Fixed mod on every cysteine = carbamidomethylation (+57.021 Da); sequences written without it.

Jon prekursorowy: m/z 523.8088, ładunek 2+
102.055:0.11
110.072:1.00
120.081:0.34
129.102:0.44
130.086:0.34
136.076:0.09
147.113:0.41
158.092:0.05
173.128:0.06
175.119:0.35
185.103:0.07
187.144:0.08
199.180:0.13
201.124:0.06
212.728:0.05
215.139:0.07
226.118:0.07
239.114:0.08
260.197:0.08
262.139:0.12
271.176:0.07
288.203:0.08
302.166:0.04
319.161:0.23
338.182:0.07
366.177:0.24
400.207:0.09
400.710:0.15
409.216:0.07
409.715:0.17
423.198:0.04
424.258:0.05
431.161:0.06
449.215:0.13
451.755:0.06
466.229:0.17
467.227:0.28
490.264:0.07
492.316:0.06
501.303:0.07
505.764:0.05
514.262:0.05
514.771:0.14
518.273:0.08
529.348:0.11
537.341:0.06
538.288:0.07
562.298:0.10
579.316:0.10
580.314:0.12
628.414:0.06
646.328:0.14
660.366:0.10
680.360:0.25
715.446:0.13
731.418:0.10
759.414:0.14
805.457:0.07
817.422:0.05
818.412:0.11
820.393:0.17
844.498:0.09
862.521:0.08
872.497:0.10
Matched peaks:
y1 175.119
y2 288.203
y4 529.348
y5 628.414
y6 715.446
y7 862.521
b1 185.103
b4 518.273
b5 646.328
b6 759.414
b7 872.497
y1-NH3 158.092
y2-NH3 271.176
y7-H2O 844.498
a6 731.418
immonium F 120.081
Candidate: [+27.9949]-RFSVQILR
Probability: 80%
Precursor neutral mass: 1045.603 Da

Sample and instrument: Organism: Mus musculus. Experimental condition: genotype: wild type; material: lung; extract: integral membrane fraction (carbonate-extracted); time: adult. The proteins had been digested by trypsin.